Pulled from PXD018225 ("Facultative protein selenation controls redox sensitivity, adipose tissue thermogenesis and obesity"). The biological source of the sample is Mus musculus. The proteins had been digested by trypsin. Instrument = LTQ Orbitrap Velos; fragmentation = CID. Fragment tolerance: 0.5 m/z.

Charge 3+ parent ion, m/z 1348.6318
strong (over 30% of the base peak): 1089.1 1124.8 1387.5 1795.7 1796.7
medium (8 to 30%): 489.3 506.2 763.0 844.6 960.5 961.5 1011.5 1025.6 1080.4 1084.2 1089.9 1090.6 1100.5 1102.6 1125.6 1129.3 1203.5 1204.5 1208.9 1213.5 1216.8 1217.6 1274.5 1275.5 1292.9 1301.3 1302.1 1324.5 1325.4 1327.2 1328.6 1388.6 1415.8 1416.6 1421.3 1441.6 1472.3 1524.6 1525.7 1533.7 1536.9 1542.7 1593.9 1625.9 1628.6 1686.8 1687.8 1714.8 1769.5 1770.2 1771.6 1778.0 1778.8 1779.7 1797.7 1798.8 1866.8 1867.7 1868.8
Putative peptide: [+229.1629]-GSDWLGDQDAIHYMTEQ[+0.9840]APASVVELENYGMPFSR (toss-up) or [+229.1629]-GSDWLGDQ[+0.9840]DAIHYMTEQAPASVVELENYGMPFSR (long shot) or [+229.1629]-GSDWLGDQDAIHYMTEQAPASVVELENYGMPFSR selected as M+1 (long shot)
Neutral mass: 4042.874 Da
What each peak is for the first candidate:
m/z 489.3: b3
m/z 506.2: y4
m/z 763.0: b12²⁺
m/z 844.6: b13²⁺
m/z 960.5: b7 or b15²⁺
m/z 1089.1: b17²⁺
m/z 1100.5: y9
m/z 1124.8: b18²⁺
m/z 1203.5: b9
m/z 1204.5: b9 iso1
m/z 1208.9: b20²⁺
m/z 1213.5: y10
m/z 1274.5: b10
m/z 1275.5: b10 iso1
m/z 1302.1: b22²⁺
m/z 1324.5: y11-H2O
m/z 1387.5: b11
m/z 1388.6: b11 iso1
m/z 1421.3: y25²⁺
m/z 1441.6: y12
m/z 1524.6: b12
m/z 1525.7: b12 iso1
m/z 1533.7: y27-H2O²⁺
m/z 1542.7: y27²⁺
m/z 1628.6: y29²⁺
m/z 1687.8: b13
m/z 1795.7: y16
m/z 1796.7: y16 iso1
m/z 1866.8: y17
m/z 1867.7: y17 iso1